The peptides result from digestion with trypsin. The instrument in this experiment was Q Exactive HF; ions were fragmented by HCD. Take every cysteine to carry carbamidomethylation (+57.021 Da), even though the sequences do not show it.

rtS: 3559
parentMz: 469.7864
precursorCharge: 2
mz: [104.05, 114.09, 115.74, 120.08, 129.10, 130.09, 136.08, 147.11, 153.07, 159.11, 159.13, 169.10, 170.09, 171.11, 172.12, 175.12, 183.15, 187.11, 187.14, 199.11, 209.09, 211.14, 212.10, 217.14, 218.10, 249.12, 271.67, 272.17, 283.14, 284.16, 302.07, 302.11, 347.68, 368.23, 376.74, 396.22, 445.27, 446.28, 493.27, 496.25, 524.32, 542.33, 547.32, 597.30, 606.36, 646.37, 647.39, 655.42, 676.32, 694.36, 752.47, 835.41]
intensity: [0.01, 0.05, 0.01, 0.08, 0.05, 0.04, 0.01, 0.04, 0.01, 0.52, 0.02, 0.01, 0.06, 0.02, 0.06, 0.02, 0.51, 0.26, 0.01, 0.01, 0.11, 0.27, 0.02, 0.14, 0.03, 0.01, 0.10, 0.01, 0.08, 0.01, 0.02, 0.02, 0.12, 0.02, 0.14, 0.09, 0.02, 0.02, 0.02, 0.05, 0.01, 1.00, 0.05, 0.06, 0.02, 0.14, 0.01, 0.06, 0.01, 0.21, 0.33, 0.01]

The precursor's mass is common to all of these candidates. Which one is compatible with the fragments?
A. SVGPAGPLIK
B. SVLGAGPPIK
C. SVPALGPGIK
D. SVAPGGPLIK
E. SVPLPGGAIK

Option E. b and y ions matched: 4 for A, 4 for B, 6 for C, 4 for D and 9 for E.

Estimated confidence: 99%
Peaks accounted for:
- 129.10: y1-H2O
- 130.09: y1-NH3
- 147.11: y1
- 159.11: a2
- 169.10: b2-H2O
- 183.15: internal PL-CO
- 187.11: b2
- 211.14: internal PL
- 212.10: internal PGG
- 271.67: y6²⁺
- 283.14: internal PGGA
- 284.16: b3
- 368.23: y8-NH3²⁺
- 376.74: y8²⁺
- 396.22: internal PGGAI
- 445.27: y5
- 542.33: y6
- 655.42: y7
- 752.47: y8